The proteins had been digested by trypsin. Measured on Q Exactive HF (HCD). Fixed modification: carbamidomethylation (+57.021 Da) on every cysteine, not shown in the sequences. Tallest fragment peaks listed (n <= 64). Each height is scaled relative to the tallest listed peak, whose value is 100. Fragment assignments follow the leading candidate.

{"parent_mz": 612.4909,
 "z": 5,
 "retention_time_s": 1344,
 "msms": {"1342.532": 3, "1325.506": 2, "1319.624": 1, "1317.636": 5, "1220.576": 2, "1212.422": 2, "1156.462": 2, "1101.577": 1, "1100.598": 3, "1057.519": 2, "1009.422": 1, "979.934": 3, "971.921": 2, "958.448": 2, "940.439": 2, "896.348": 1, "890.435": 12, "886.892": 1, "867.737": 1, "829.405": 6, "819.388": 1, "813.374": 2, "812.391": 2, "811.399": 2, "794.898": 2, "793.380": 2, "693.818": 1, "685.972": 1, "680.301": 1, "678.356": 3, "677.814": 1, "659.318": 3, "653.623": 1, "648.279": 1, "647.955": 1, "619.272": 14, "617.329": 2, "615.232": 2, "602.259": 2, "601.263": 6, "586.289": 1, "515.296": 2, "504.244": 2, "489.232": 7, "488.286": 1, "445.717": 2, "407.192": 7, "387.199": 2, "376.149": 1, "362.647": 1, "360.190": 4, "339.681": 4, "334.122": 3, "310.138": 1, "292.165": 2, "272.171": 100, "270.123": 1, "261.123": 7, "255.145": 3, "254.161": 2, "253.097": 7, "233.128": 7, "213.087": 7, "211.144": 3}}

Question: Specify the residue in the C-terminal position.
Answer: The residue is arginine (R).

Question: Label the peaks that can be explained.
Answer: 272.171 is y2; 619.272 is int PDYKD; 890.435 is y7; 213.087 is int PD; 489.232 is int PYVE; 233.128 is int PY-CO; 407.192 is int DYK; 261.123 is int PY; 360.190 is int PYV; 339.681 is y5++; 1342.532 is b11; 255.145 is y2-NH3; 979.934 is b16++; 334.122 is b2; 211.144 is int PL; 678.356 is y5; 445.717 is y7++; 504.244 is int PDYK; 292.165 is int YK; 793.380 is y6; 1325.506 is b11-NH3; 1212.422 is b10-NH3; 515.296 is y4; 794.898 is y13++; 615.232 is b10++; 387.199 is y3; 254.161 is y2-H2O; 362.647 is b6-NH3++; 488.286 is int KPYV; 270.123 is b2-CH4SO; 653.623 is b16+++; 586.289 is int PYVEP; 685.972 is b17+++; 376.149 is int PDY

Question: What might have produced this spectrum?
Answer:
1. WM[Oxidation]NVGHEDDELKPYVEPLPDYKDPR [highly likely, 95%]

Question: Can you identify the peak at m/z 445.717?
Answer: The ion at m/z 445.717 is y7++, corresponding to the last 7 residues (PDYKDPR), charge 2+.

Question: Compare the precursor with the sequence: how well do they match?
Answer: The theoretical m/z is 612.4908, which gives an error of +0.1 ppm.

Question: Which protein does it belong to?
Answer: Serine/threonine-protein kinase MARK2 (MARK2, Q7KZI7), residues 303 to 327.